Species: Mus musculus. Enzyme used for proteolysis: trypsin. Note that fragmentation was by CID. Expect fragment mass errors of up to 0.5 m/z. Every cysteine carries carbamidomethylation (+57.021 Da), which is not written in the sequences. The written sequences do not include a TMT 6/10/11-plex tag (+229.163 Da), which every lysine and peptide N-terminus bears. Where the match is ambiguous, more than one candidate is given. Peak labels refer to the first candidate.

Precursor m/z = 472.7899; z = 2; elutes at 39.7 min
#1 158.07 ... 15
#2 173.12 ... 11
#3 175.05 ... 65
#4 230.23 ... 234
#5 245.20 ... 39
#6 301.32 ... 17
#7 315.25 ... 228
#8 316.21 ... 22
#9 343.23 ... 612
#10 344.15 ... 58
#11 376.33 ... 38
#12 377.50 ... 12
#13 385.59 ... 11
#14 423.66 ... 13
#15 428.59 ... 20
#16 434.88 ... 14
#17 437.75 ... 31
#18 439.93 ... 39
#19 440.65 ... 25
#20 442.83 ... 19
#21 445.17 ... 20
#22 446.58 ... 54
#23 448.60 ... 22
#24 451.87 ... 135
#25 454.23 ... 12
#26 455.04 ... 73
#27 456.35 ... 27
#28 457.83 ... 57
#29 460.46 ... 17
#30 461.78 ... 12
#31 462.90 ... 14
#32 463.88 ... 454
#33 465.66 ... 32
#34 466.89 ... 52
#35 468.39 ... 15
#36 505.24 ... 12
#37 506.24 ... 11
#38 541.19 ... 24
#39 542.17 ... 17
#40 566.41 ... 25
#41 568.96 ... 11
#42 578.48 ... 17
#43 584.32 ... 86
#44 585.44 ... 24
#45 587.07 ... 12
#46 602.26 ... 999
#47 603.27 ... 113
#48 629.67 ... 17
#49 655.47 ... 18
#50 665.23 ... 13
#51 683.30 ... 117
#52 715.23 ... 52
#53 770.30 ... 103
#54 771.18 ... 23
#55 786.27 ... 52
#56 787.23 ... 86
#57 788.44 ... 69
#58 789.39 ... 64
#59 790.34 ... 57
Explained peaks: y_1 = 175.05 | a_1 = 315.25 | b_1 = 343.23 | precursor-H2O 2+ = 463.88 | b_4-H2O = 566.41 | b_4 = 584.32 | b_4 iso1 = 585.44 | y_6 = 602.26 | y_6 iso1 = 603.27 | b_5 = 683.30 | b_6 = 770.30 | b_6 iso1 = 771.18
ID: IPGSVSR 0.98
Calculated mass: 943.5654 Da | Precursor mass error: -0.1 ppm | Matched intensity: 63% | Backbone bonds with an ion: 4 of 6 | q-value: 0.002 | Organism: Mus musculus | Precursor neutral mass: 943.565 Da | Order not shown by the fragments: P2-S4